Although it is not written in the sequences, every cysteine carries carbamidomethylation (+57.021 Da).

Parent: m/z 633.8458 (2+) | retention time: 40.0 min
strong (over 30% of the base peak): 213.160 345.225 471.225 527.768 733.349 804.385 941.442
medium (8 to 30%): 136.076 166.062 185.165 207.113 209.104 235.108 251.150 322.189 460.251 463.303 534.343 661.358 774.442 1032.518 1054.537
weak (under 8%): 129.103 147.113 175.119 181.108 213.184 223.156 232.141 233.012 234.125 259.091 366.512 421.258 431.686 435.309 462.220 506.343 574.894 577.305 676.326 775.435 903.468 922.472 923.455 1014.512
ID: LVIHAGTDDLGR (secure)
PTMs: none
Bond coverage: 10 of 11
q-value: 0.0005
From protein: Superoxide dismutase [Cu-Zn] (sodC, Q877B5)
Specificity: one end was not made by the enzyme
Annotated peaks:
ion	m/z
y1	175.12
y2	232.14
y3	345.23
y4	460.25
y6	676.33
y7	733.35
y8	804.39
y9	941.44
y9(2+)	471.23
y10	1054.54
y10(2+)	527.77
y11(2+)	577.31
b2	213.16
b4	463.30
b5	534.34
b9	922.47
y9-H2O(2+)	462.22
a2	185.17
a4	435.31
a5	506.34
internal HA-CO	181.11
internal HA	209.10
internal IH-CO	223.16
internal IH	251.15
internal IHA	322.19
internal VIHA	421.26

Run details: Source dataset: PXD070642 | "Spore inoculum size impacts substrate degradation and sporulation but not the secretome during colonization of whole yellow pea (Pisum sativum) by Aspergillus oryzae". Organisms in this study: Lathyrus oleraceus and Aspergillus oryzae RIB40. Sample conditions: material: aqueous extract of colonized pea; time: 7 days; medium: whole yellow pea (solid-state fermentation). The digestion used trypsin. The peptides were measured on Orbitrap Exploris 480.